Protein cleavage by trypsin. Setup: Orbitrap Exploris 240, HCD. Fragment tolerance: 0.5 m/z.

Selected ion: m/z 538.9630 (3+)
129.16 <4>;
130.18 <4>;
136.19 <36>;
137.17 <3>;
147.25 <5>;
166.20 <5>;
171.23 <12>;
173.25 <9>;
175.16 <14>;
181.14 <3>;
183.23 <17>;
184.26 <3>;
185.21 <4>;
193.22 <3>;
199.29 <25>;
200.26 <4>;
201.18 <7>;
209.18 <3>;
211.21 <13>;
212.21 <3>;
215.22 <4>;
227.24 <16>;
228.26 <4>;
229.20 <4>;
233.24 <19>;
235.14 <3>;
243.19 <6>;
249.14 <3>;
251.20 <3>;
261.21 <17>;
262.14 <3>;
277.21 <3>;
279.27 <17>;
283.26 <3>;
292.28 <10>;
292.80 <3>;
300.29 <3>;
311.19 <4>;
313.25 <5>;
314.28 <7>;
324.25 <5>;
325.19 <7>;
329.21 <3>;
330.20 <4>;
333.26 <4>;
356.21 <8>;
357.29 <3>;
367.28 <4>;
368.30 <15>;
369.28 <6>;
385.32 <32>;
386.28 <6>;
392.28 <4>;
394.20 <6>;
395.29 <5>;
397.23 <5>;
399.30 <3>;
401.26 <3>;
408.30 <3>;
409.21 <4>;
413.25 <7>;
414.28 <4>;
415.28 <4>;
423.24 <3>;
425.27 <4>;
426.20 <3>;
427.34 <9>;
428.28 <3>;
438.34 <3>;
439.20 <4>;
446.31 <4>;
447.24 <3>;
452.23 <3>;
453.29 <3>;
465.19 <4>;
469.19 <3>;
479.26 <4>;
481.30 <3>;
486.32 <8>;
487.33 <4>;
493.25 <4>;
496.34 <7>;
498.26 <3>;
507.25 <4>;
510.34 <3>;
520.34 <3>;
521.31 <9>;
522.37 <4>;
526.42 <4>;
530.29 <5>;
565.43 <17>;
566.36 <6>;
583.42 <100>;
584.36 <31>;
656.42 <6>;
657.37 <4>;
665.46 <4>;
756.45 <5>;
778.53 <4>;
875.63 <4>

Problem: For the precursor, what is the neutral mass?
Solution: A neutral mass of 1613.867 Da follows from (m/z − 1.00728) × 3.

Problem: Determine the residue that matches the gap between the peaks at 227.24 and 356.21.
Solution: gap=128.97; residue=glutamate (E); residue mass=129.04

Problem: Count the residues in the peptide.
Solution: Residue count: 14.

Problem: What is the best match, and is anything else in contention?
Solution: LLEAVDDYIPTPIR [99%]

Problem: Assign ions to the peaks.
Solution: imm Y 136.19; y1 175.16; a2 199.29; b2 227.24; y5^2 292.28; b3 356.21; y3-NH3 368.30; y3 385.32; y3 13C 386.28; b4 427.34; b4 13C 428.28; y4 486.32; b5 526.42; b10^2 or y5-H2O 565.43; y5 583.42; y5 13C 584.36; b7 756.45